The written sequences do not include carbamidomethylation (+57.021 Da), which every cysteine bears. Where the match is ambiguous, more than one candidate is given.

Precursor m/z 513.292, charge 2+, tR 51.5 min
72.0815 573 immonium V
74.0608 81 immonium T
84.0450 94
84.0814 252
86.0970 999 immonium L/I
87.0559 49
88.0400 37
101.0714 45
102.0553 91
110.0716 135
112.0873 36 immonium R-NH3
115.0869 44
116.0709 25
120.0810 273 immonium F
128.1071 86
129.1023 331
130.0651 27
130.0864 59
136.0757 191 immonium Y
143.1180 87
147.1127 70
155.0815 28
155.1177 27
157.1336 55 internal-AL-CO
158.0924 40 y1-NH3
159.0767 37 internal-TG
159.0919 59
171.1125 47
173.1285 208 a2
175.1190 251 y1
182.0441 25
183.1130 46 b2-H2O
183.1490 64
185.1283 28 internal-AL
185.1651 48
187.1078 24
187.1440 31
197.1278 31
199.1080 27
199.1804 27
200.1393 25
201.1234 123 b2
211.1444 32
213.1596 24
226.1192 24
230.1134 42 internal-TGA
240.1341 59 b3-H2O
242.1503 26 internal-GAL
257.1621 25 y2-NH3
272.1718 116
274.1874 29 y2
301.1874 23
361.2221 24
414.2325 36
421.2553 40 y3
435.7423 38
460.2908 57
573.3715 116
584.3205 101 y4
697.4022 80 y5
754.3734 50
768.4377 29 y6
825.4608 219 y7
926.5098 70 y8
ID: VTGALYFVR
ID confidence: very high
Modifications: none; Explained intensity: 60%; Cleavages seen: 8 of 8; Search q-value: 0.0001; Observed mass: 1024.569 Da; Order not fixed by the main ion series: none

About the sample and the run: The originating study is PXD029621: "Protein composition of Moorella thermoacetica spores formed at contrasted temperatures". This sample is of Moorella thermoacetica ATCC 39073 origin. The study asks how sporulation temperature affects the structure and protein composition of Moorella thermoacetica spores. Spores were produced at the optimal (55 °C) or low-limit (45 °C) temperature, and total spore protein extracts were compared by label-free shotgun proteomics on three biological replicates per temperature. Conditions of this sample: strain: ATCC 39073; material: spores; treatment: sporulation at 55 °C; medium: meat liver agar; extract: total spore protein extract. Digestion of the proteins employed trypsin. These are HCD spectra acquired on Exactive Plus.